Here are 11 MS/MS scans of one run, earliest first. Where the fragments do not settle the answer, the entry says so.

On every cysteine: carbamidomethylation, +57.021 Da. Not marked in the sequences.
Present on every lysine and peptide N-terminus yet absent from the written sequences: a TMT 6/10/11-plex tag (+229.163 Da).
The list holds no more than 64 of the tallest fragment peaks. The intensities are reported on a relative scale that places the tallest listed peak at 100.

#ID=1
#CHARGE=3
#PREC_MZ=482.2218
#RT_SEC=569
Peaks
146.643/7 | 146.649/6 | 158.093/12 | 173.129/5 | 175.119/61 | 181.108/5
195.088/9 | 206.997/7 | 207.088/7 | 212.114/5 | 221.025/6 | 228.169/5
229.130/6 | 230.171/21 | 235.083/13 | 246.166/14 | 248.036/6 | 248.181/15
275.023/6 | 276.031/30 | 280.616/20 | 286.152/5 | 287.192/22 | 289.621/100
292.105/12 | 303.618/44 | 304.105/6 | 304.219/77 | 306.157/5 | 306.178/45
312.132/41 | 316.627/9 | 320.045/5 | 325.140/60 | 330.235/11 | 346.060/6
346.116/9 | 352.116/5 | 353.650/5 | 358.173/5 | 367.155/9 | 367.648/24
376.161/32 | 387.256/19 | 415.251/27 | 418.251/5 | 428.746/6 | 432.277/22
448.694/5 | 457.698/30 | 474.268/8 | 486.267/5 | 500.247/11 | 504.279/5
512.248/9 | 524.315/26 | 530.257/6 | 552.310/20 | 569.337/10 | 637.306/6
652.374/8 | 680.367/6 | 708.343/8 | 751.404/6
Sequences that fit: unknown

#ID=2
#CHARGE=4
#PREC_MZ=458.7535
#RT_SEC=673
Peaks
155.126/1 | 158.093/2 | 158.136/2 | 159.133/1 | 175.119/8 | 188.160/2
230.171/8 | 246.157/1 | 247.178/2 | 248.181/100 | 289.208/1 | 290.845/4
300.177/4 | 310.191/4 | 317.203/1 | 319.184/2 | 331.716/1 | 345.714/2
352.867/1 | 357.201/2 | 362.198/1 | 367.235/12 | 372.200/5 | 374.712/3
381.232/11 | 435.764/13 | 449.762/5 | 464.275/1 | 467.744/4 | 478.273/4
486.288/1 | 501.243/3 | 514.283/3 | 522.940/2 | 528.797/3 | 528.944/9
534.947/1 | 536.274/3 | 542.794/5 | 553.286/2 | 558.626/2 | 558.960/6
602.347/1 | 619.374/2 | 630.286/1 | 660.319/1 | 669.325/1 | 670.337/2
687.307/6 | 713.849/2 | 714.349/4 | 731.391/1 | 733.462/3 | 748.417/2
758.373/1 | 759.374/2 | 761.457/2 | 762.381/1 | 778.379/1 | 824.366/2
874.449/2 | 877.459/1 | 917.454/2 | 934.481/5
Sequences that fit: none found

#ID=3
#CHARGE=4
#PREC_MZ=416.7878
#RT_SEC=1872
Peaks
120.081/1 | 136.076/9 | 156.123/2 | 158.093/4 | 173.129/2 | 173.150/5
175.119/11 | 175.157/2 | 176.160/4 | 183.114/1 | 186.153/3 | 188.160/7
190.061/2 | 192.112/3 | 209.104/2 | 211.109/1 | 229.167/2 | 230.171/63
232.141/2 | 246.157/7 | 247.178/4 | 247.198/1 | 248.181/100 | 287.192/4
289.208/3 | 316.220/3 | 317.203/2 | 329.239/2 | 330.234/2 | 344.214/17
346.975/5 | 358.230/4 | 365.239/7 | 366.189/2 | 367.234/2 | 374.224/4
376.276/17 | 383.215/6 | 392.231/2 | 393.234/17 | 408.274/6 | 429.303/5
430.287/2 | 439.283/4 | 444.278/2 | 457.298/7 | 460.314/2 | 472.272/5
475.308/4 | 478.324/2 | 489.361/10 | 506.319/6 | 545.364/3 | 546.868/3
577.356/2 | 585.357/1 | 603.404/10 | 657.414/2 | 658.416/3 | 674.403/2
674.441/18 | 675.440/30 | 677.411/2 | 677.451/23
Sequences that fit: unknown

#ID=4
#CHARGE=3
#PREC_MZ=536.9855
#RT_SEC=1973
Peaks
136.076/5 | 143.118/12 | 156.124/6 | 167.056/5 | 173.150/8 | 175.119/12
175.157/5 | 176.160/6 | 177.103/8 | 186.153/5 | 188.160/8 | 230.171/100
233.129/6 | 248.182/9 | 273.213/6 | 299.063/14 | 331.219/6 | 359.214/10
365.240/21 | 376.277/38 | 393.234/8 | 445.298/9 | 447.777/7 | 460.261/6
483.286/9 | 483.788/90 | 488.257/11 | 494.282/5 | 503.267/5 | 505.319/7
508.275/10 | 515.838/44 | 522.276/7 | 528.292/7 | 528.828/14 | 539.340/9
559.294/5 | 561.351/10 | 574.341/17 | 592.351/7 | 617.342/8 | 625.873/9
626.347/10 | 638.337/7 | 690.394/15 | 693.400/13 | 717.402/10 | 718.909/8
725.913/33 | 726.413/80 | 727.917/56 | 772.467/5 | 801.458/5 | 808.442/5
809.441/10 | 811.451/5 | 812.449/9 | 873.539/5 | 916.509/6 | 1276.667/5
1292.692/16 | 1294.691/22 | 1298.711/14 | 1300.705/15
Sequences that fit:
1. EEAKTSEK (confidence 95%)
Mods: only the fixed ones; Chemical formula: C61[13C]12H124N13[15N]3O23; Theoretical neutral mass: 1607.9339 Da; Mass error: +0.5 ppm; Intensity explained: 26%
Peaks accounted for: 376.277 [y1], 505.319 [y2], 592.351 [y3], 693.400 [y4], 561.351 [y6^2+], 625.873 [y7^2+], 359.214 [b1], 488.257 [b2], 559.294 [b3], 617.342 [b7^2+], 574.341 [y3-18], 331.219 [a1], 460.261 [a2], 230.171 [intact tag]

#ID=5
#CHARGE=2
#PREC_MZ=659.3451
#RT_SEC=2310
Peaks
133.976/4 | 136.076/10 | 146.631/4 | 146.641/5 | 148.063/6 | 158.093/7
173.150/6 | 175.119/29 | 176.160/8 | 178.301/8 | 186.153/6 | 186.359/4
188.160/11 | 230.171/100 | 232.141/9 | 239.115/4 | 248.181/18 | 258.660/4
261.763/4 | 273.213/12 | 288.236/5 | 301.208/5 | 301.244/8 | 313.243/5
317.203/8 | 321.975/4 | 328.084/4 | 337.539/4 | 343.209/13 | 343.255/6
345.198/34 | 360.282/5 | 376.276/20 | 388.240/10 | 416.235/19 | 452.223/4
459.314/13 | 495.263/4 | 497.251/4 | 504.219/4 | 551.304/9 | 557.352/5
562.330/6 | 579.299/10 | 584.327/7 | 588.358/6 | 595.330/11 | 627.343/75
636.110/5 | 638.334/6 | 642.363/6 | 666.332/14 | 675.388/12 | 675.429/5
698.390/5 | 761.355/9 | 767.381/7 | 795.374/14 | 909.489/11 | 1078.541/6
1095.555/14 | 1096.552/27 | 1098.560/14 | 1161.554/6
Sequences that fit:
1. DAYSEM[+15.9949]K (confidence 85%)
Mods: oxidation on M6; Chemical formula: C51[13C]8H94N10[15N]2O19S; Theoretical neutral mass: 1316.6688 Da; Mass error: +5.2 ppm; Intensity explained: 52%
Peaks accounted for: 376.276 [y1], 345.198 [b1], 416.235 [b2], 579.299 [b3], 666.332 [b4], 795.374 [b5], 459.314 [y2-64], 588.358 [y3-64], 675.388 [y4-64], 909.489 [y6-64], 317.203 [a1], 388.240 [a2], 551.304 [a3], 638.334 [a4], 767.381 [a5], 627.343 [prec-64^2+], 136.076 [Imm-Y], 230.171 [intact tag]

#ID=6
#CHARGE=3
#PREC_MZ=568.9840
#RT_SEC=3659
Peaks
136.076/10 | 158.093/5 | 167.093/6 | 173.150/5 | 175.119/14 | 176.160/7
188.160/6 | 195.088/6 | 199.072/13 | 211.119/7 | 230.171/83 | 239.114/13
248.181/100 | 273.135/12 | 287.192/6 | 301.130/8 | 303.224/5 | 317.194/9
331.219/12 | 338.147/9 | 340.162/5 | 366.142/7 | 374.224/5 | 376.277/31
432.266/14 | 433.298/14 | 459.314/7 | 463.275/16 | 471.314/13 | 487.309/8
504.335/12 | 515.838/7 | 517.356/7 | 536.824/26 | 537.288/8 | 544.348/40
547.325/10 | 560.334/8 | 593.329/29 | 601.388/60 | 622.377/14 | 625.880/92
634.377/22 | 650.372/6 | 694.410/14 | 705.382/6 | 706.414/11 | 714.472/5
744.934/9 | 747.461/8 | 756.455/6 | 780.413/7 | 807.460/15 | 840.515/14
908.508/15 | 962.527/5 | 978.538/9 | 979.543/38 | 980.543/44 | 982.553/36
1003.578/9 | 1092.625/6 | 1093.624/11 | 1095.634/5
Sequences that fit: none found

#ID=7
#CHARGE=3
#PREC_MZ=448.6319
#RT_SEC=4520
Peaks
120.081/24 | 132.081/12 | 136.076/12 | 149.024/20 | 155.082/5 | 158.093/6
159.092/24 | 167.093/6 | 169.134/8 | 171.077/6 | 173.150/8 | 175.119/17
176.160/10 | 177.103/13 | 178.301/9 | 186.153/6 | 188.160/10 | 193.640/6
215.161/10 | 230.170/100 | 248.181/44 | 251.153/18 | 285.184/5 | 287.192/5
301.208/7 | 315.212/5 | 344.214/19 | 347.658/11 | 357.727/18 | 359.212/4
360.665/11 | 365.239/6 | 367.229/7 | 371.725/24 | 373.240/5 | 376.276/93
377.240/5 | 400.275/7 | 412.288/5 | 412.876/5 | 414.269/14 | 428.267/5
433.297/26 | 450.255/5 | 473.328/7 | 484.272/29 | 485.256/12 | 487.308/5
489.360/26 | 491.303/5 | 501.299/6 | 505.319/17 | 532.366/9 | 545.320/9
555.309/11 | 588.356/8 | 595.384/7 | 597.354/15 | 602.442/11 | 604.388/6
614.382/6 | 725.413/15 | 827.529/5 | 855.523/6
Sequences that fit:
1. RDIQLLK (confidence 85%)
Mods: only the fixed ones; Chemical formula: C55[13C]8H112N14[15N]2O15; Theoretical neutral mass: 1342.8702 Da; Mass error: +2.7 ppm; Intensity explained: 41%
Peaks accounted for: 376.276 [y1], 489.360 [y2], 602.442 [y3], 193.640 [b1^2+], 501.299 [b2], 251.153 [b2^2+], 614.382 [b3], 371.725 [b4^2+], 855.523 [b5], 428.267 [b5^2+], 484.272 [b2-17], 597.354 [b3-17], 725.413 [b4-17], 827.529 [a5], 230.170 [intact tag]

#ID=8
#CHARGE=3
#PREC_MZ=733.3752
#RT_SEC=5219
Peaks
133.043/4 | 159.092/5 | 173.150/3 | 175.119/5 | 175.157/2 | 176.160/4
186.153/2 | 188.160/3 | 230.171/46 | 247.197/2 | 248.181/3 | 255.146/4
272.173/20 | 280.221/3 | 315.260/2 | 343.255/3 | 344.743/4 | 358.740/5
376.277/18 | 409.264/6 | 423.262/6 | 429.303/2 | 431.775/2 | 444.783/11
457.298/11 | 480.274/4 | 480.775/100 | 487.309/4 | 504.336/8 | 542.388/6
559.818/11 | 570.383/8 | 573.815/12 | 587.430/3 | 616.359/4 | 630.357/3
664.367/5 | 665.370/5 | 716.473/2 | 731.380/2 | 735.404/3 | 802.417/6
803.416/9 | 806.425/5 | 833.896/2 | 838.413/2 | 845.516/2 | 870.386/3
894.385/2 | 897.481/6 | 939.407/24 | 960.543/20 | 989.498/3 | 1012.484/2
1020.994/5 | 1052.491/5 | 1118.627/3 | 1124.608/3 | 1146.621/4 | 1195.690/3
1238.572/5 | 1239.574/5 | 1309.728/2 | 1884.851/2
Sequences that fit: none found

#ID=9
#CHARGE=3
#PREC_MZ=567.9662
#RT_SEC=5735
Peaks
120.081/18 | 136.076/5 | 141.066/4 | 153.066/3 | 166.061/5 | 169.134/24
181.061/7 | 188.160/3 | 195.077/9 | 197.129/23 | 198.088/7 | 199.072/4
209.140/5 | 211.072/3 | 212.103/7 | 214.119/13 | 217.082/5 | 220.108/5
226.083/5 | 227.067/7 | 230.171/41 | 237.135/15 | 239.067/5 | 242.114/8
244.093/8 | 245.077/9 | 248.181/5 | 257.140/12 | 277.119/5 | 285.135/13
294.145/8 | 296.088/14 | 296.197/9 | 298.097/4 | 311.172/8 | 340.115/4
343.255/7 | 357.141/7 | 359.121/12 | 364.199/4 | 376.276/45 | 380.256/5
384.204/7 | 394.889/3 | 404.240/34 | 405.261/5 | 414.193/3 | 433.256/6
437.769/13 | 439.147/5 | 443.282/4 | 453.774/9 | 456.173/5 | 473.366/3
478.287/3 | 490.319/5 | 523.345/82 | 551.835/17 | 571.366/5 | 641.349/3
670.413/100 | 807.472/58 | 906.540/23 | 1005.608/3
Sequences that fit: unassigned

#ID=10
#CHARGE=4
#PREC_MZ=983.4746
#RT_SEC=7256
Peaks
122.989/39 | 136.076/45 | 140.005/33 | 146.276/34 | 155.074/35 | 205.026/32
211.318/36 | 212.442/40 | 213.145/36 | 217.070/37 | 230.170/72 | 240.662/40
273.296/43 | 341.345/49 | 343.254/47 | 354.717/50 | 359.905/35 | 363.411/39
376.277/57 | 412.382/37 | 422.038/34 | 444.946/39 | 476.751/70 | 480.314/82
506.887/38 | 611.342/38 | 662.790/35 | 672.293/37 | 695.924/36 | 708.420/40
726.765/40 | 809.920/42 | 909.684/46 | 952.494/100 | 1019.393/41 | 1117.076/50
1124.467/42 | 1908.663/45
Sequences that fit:
1. LHLDEDYPCSLVGNWNTWYGEQDQAVHLWR (confidence 60%)
Peaks accounted for: 611.342 [y4], 343.254 [b1], 480.314 [b2], 240.662 [b2^2+], 708.420 [b4], 354.717 [b4^2+], 952.494 [b6], 476.751 [b6^2+], 136.076 [Imm-Y], 230.170 [intact tag]

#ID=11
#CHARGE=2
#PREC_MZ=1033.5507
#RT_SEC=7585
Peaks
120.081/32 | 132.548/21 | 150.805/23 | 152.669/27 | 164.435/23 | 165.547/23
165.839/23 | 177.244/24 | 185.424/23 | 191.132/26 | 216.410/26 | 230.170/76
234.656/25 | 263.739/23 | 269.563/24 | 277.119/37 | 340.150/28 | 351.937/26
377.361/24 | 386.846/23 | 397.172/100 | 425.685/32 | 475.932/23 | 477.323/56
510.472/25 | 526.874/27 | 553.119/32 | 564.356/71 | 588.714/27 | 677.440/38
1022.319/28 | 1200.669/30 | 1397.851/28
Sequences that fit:
1. RHSSSSSQSSEISTK (confidence 60%)
Peaks accounted for: 477.323 [y2], 564.356 [y3], 677.440 [y4], 230.170 [intact tag]

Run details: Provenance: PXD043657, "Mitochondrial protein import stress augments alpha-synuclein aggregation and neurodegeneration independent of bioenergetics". Taxon: Mus musculus. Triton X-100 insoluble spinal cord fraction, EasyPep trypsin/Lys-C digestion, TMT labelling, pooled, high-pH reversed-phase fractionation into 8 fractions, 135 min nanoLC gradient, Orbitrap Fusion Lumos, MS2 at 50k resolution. For digestion, trypsin was used. Recorded on Orbitrap Fusion Lumos.